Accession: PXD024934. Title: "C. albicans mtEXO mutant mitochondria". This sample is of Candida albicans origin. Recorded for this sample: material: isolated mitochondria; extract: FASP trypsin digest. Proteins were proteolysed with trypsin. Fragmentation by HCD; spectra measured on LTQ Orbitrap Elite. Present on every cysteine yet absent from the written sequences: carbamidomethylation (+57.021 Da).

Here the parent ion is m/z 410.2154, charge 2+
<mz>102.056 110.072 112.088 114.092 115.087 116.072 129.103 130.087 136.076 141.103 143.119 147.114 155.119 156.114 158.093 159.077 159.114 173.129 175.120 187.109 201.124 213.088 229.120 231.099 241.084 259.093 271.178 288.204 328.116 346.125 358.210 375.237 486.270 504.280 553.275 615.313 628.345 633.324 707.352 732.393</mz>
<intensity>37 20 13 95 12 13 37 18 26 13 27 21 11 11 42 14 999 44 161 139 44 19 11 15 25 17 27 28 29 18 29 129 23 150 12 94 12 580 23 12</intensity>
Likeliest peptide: SVEESLR
P(correct): 99%
Mods: none | Molecular formula: C33H58N10O14 | Calculated monoisotopic mass: 818.4134 Da | Mass error: +3.5 ppm | Intensity explained: 87% | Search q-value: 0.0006 | Protein's organism: Candida albicans
Ions assigned:
159.114	a2
633.324	y5
175.120	y1
504.280	y4
187.109	b2
375.237	y3
615.313	y5-H2O
173.129	int SL-CO
201.124	int SL
158.093	y1-NH3
102.056	E immonium
328.116	int EES-H2O
358.210	y3-NH3
288.204	y2
271.178	y2-NH3
241.084	int EE-H2O
486.270	y4-H2O
346.125	int EES
259.093	int EE
231.099	int EE-CO
112.088	R-NH3 immonium
732.393	y6
229.120	int VE